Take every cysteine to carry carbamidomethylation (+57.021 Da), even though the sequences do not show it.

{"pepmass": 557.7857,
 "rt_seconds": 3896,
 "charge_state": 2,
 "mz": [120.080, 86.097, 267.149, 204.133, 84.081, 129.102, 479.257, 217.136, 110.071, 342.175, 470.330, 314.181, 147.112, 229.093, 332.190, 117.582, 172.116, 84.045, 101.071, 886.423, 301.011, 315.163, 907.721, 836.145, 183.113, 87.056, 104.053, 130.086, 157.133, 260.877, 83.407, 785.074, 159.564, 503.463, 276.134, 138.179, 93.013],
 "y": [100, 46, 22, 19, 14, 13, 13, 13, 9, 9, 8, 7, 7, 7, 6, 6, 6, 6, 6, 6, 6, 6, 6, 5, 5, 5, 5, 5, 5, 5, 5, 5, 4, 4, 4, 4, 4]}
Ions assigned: 147.112 (y1); 204.133 (y2); 332.190 (y3); 479.257 (y4); 129.102 (y1-H2O); 130.086 (y1-NH3); 314.181 (y3-H2O); 315.163 (y3-NH3); 267.149 (a2); 229.093 (NN internal); 276.134 (FQ internal); 342.175 (NNI internal); 84.045 (Q-NH3 immonium); 84.081 (K-NH3 immonium); 86.097 (L/I immonium); 87.056 (N immonium); 101.071 (Q immonium); 120.080 (F immonium)
Rank 1: FFNNIFQGK
How sure: very strong
Competing matches: -
PTMs: none; Molecular formula: C54H75N13O13; Explained intensity: 73%; Backbone bonds with an ion: 4 of 8; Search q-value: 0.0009; Protein: Putative VacJ-like lipoprotein (NITMOv2_4549, A0A0K2GJ00); Position in protein: 137-145; Protein's organism: Nitrospira moscoviensis

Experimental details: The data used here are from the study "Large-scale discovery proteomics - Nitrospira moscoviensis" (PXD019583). Source species: Nitrospira moscoviensis. Experimental condition: run type: fraction series; strain: M-1; genome: NZ_CP011801.1; material: cells; medium: NOB mineral salts medium with nitrite; setting: membrane bioreactor, steady state; extract: soluble protein fraction, high pH reversed-phase fractionated; fraction: high pH fraction 7. For digestion, trypsin was used. MS instrument: Q Exactive.